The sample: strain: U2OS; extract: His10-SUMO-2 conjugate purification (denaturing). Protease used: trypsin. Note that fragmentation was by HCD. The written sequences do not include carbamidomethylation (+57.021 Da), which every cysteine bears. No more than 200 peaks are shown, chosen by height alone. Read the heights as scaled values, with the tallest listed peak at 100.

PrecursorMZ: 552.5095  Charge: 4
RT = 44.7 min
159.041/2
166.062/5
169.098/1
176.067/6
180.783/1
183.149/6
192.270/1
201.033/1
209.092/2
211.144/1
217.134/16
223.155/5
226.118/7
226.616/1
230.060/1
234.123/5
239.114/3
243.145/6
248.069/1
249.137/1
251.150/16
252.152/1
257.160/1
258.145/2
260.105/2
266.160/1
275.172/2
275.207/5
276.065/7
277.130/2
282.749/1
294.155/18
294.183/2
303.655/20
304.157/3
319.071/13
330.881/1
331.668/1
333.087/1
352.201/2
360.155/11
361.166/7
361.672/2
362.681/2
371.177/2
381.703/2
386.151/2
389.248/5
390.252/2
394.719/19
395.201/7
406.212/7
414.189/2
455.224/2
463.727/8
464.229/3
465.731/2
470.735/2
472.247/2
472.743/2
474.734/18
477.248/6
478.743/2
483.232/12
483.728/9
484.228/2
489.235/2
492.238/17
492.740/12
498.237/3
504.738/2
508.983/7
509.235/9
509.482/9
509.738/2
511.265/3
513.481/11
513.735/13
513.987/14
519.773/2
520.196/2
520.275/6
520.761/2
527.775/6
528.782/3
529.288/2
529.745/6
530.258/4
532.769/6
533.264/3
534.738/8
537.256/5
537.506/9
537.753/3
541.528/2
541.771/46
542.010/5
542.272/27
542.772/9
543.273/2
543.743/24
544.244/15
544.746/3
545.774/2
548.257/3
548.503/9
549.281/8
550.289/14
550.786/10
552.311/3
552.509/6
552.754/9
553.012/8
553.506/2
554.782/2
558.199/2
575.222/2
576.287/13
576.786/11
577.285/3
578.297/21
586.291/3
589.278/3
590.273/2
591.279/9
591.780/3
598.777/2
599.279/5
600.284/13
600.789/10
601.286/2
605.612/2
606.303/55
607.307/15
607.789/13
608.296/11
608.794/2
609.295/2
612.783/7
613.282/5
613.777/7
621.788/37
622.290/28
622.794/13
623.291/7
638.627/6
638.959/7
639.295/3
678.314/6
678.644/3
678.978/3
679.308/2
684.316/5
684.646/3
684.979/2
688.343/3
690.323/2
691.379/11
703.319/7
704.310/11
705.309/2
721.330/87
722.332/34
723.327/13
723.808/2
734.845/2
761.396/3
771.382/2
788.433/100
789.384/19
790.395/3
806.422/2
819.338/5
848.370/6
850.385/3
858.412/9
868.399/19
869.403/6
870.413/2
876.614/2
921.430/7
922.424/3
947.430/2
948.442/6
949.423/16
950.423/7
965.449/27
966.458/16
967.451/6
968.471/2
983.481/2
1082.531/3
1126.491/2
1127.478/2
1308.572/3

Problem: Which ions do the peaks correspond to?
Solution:
* 226.62 = b_4++
* 239.11 = int. HT
* 243.15 = int. NK
* 260.11 = int. VC
* 266.16 = a_2
* 275.21 = y_2
* 294.16 = b_2
* 303.66 = y_5++
* 304.16 = y_5++ iso1
* 333.09 = int. DGC
* 360.16 = int. PFD
* 361.17 = y_6++
* 389.25 = y_3
* 390.25 = y_3 iso1
* 395.20 = b_3
* 483.23 = y_8++
* 483.73 = y_8++ iso1
* 484.23 = y_8++ iso2
* 492.24 = b_8++
* 492.74 = b_8++ iso1
* 532.77 = b_9-H2O++
* 541.77 = b_9++
* 542.27 = b_9++ iso1
* 542.77 = b_9++ iso2
* 543.27 = b_9++ iso3
* 548.26 = precursor-NH3++++
* 549.28 = y_4
* 552.51 = precursor++++
* 589.28 = y_5-NH3
* 606.30 = y_5
* 607.31 = y_5 iso1
* 612.78 = y_10++
* 613.28 = y_10++ iso1
* 621.79 = b_10++
* 622.29 = b_10++ iso1
* 622.79 = b_10++ iso2
* 623.29 = b_10++ iso3
* 638.63 = y_16+++
* 638.96 = y_16+++ iso1
* 639.30 = y_16+++ iso2
* 684.32 = y_17+++
* 684.65 = y_17+++ iso1
* 684.98 = y_17+++ iso2
* 703.32 = y_6-H2O
* 704.31 = y_6-NH3
* 705.31 = y_6-NH3 iso1
* 721.33 = y_6
* 722.33 = y_6 iso1
* 734.85 = b_12-H2O++
* 850.39 = y_7-H2O
* 868.40 = y_7
* 869.40 = y_7 iso1
* 870.41 = y_7 iso2
* 947.43 = y_8-H2O
* 965.45 = y_8
* 966.46 = y_8 iso1
* 983.48 = b_8
* 1082.53 = b_9

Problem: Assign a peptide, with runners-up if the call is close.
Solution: [Carbamyl]-IHTGDRPYVCPFDGCNKK (firm)